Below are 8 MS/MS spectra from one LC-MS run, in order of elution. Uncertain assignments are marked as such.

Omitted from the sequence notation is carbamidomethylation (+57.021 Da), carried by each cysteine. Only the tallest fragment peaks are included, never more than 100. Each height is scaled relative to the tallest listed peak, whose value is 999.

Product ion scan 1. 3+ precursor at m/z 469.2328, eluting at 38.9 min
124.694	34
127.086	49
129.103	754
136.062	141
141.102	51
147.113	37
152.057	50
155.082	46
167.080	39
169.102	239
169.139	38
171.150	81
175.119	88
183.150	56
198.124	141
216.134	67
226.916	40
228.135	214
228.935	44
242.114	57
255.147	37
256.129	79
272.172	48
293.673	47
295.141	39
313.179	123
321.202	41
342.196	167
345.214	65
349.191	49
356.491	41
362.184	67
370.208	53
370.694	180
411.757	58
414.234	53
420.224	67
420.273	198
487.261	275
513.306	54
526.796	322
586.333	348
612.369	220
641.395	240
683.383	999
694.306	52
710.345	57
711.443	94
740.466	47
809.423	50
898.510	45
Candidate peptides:
1. S[Phospho]SVGPSKPVSQPR (prob. 0.50)
2. SS[Phospho]VGPSKPVSQPR (prob. 0.45)
Fragment ions (top candidate): y1 = 175.119, int. GPS = 242.114, y2-NH3 = 255.147, b3-H3PO4 = 256.129, y2 = 272.172, y5(2+) = 293.673, y6(2+) = 342.196, int. GPSK = 370.208, y4 = 487.261, y10(2+) = 526.796, y5 = 586.333, y6 = 683.383, y8 = 898.510

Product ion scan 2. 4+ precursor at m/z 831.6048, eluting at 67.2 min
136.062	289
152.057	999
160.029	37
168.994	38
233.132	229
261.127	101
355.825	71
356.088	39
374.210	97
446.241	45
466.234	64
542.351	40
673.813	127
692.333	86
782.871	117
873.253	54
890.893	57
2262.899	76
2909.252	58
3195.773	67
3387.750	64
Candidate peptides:
1. M[Oxidation]LLAAGS[Phospho]AASGNNHRDDDTASVTS[Phospho]LNSSATGR (prob. 0.05)
2. M[Oxidation]LLAAGSAAS[Phospho]GNNHRDDDTASVTS[Phospho]LNSSATGR (prob. 0.05)
3. M[Oxidation]LLAAGS[Phospho]AASGNNHRDDDTAS[Phospho]VTSLNSSATGR (prob. 0.05)
4. M[Oxidation]LLAAGSAAS[Phospho]GNNHRDDDTAS[Phospho]VTSLNSSATGR (prob. 0.05)
Fragment ions (top candidate): a2 = 233.132, b2 = 261.127, b3 = 374.210, y7 = 692.333, b16-H3PO4(2+) = 782.871

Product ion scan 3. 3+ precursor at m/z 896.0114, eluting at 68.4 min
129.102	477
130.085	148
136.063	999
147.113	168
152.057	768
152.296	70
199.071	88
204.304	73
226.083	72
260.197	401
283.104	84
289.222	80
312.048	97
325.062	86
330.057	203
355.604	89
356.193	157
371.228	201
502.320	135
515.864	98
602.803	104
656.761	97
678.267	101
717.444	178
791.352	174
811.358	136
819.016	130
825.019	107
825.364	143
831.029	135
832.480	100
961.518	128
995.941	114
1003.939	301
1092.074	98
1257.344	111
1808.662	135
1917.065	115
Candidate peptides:
1. [Gln->pyro-Glu]-QNGS[Phospho]NDS[Phospho]DRYSDNEEDSKIELK (prob. 0.20)
2. [Gln->pyro-Glu]-QNGS[Phospho]NDSDRYS[Phospho]DNEEDSKIELK (prob. 0.20)
3. [Gln->pyro-Glu]-QNGSNDS[Phospho]DRYS[Phospho]DNEEDSKIELK (prob. 0.15)
4. [Gln->pyro-Glu]-QNGSNDS[Phospho]DRY[Phospho]SDNEEDSKIELK (prob. 0.10)
Fragment ions (top candidate): y1-H2O = 129.102, y1-NH3 = 130.085, y1 = 147.113, b2 = 226.083, y2 = 260.197, b3 = 283.104, y3-H2O = 371.228, y4 = 502.320, y10(2+) = 602.803, y6 = 717.444, y7 = 832.480, y8 = 961.518

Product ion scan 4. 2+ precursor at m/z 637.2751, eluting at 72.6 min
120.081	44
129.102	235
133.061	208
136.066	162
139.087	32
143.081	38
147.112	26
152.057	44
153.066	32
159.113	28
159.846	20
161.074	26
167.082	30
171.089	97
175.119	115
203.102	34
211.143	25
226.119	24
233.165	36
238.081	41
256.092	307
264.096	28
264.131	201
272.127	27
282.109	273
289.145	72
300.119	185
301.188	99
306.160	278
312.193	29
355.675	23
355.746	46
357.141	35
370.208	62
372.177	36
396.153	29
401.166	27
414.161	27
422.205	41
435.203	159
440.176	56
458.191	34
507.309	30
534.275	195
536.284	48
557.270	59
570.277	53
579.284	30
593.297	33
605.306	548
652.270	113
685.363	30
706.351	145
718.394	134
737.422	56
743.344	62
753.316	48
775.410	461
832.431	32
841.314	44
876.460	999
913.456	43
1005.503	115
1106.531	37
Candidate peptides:
1. S[Phospho]TETGIAVEMR (prob. 0.60)
2. ST[Phospho]ETGIAVEMR (prob. 0.35)
Fragment ions (top candidate): y1 = 175.119, b3-H3PO4 = 300.119, y2 = 306.160, b4-H3PO4 = 401.166, y3 = 435.203, b5-H3PO4 = 458.191, y4 = 534.275, y5 = 605.306, y6 = 718.394, y7 = 775.410, y8 = 876.460, y9 = 1005.503

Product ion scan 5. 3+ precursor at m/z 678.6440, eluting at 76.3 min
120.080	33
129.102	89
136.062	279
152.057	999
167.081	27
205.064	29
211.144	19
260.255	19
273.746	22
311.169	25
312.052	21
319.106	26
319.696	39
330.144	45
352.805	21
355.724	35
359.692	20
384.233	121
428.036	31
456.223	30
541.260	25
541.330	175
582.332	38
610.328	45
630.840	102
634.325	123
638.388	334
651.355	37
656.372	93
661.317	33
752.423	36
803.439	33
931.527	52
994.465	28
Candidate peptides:
1. M[Oxidation]GNLQNS[Phospho]PVNMNPPPLSK (prob. 0.85)
Fragment ions: y1-H2O = 129.102, b2 = 205.064, int. PVN = 311.169, b3 = 319.106, y6(2+) = 319.696, y5 = 541.330, y6 = 638.388, y7 = 752.423

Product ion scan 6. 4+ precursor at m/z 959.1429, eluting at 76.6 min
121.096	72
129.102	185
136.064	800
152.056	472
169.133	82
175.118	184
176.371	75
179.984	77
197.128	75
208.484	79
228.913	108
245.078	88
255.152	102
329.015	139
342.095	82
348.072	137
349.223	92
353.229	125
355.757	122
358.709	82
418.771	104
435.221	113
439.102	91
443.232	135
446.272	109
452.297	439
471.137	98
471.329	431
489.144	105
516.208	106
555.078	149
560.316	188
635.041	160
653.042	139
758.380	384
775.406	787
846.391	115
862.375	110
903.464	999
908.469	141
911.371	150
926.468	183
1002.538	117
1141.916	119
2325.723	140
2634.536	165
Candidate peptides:
1. VPVRPPQQYS[Phospho]DDEDDYEDDEEDDVQNTNSALR (prob. 0.70)
2. VPVRPPQQY[Phospho]SDDEDDYEDDEEDDVQNTNSALR (prob. 0.15)
Fragment ions (top candidate): a2 = 169.133, y1 = 175.118, b2 = 197.128, int. DE = 245.078, int. PVR = 353.229, y8-H2O(2+) = 443.232, y4 = 446.272, b4 = 452.297, int. EDDE = 489.144, y5 = 560.316, y7-NH3 = 758.380, y7 = 775.406, b15-H3PO4(2+) = 862.375, y8 = 903.464, b15(2+) = 911.371, y9 = 1002.538

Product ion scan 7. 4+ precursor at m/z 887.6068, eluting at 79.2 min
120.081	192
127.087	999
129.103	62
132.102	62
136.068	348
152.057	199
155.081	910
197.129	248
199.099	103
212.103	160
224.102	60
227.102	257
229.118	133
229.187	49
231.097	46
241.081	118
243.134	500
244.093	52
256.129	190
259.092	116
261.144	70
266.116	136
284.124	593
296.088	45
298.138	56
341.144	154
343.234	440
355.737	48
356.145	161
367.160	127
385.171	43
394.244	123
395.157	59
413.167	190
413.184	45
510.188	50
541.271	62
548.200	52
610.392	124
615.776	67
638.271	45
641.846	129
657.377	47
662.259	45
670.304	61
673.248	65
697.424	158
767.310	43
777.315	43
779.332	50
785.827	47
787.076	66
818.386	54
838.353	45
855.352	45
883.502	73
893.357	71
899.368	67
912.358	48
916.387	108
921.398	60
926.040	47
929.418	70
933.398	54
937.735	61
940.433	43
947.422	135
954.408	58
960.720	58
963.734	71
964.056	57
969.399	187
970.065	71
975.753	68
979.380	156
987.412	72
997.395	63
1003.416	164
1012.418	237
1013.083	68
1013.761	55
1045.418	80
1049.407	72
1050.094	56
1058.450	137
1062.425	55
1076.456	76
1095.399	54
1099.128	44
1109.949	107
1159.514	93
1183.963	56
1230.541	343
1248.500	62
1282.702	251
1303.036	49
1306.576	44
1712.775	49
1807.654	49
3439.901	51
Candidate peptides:
1. GPEENYSRPEAPNEFYDGDHDNDKES[Phospho]DVEI (prob. 0.80)
2. GPEENYSRPEAPNEFY[Phospho]DGDHDNDKESDVEI (prob. 0.05)
Fragment ions (top candidate): imm. F = 120.081, a2 = 127.087, y1 = 132.102, b2 = 155.081, int. PN = 212.103, int. PE = 227.102, int. VE = 229.118, int. EE-CO = 231.097, int. EE-H2O = 241.081, y2-H2O = 243.134, int. EN = 244.093, a3 = 256.129, int. EE = 259.092, y2 = 261.144, b3-H2O = 266.116, b3 = 284.124, int. PEA = 298.138, int. PNE = 341.144, int. PEE = 356.145, a4 = 385.171, b4-H2O = 395.157, b4 = 413.167, b5-NH3 = 510.188, b11(2+) = 615.776, b6-NH3 = 673.248, b7 = 777.315, b14(2+) = 785.827, y7 = 899.368, b8-NH3 = 916.387, b8 = 933.398, b25(3+) = 969.399, b10 = 1159.514, b11 = 1230.541

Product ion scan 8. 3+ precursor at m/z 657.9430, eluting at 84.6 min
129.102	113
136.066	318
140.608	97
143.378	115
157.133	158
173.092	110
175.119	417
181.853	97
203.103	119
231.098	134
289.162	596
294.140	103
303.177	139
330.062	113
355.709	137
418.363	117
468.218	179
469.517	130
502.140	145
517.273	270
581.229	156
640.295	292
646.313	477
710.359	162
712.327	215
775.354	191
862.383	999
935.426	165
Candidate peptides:
1. TES[Phospho]PATAAETASEELDNR (prob. 0.80)
2. TESPATAAET[Phospho]ASEELDNR (prob. 0.10)
3. TESPAT[Phospho]AAETASEELDNR (prob. 0.10)
Fragment ions (top candidate): int. AT = 173.092, y1 = 175.119, a2 = 203.103, b2 = 231.098, y2 = 289.162, y4 = 517.273, b7-H3PO4 = 640.295, y5 = 646.313, y6 = 775.354, y7 = 862.383

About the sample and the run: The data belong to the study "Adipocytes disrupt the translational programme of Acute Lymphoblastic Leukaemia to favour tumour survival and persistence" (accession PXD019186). Origin (species): Homo sapiens. The sample: strain: Nalm-6; material: leukaemia cells isolated from co-culture; health: acute lymphoblastic leukaemia; medium: RPMI 1640 with 10% FBS; extract: phosphopeptides (TiO2 enrichment). Digestion protease: trypsin. Acquired on Q Exactive.